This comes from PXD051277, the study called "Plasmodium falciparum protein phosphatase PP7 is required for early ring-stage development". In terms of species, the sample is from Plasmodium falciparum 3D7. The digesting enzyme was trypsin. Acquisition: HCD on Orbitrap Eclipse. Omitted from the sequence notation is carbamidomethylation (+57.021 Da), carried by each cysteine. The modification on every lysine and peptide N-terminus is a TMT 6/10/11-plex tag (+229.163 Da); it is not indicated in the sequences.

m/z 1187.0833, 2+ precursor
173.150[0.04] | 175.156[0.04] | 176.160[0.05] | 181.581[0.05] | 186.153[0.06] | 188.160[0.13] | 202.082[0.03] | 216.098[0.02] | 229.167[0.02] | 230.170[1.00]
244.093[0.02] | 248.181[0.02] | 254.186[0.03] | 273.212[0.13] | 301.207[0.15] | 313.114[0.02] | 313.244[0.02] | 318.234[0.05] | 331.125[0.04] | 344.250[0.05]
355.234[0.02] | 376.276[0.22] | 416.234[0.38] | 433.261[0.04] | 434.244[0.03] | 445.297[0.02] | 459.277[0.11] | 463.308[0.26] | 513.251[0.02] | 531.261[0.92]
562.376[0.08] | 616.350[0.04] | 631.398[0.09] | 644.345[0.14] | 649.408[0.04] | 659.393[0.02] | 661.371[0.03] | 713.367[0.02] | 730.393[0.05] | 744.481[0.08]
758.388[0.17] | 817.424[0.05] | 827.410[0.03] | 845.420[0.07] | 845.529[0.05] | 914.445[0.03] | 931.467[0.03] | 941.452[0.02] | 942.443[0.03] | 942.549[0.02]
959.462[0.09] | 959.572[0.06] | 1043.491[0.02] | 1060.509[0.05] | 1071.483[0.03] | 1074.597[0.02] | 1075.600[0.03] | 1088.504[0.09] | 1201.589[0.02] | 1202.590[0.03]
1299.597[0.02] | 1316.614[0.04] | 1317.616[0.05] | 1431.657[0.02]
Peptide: ADDLNSNELDNTLS[Phospho]VSK (likely, 75%) or ADDLNSNELDNT[Phospho]LSVSK (long shot, 20%)
The peaks do not settle the modification site.
Protein: DNA topoisomerase 2 (PF3D7_1433500, Q8ILC8)
Species: Plasmodium falciparum
Neutral mass: 2372.152 Da
Identified fragments for the first candidate: cleaved tag = 230.170; b3 = 531.261; b2 = 416.234; y2 = 463.308; y1 = 376.276; b5 = 758.388; b1 = 301.207; b4 = 644.345; a1 = 273.212; b7 = 959.462; b8 = 1088.504; y4-H3PO4 = 631.398; y5-H3PO4 = 744.481; y3 = 562.376; b6 = 845.420; y7-H3PO4 = 959.572; a5 = 730.393; b10 iso1 = 1317.616; a6 = 817.424; y6-H3PO4 = 845.529; a8 = 1060.509; b10 = 1316.614; a4 = 616.350; internal SNE = 331.125; internal NS = 202.082; b6-H2O = 827.410; a7 = 931.467; b7-NH3 = 942.443; b8-NH3 = 1071.483; y8-H3PO4 iso1 = 1075.600; b9 iso1 = 1202.590; internal SNE-H2O = 313.114; y2-H2O = 445.297; b7-H2O = 941.452; y8-H3PO4 = 1074.597; internal NE = 244.093; b10-NH3 = 1299.597; internal NT = 216.098; b9 = 1201.589; b3-H2O = 513.251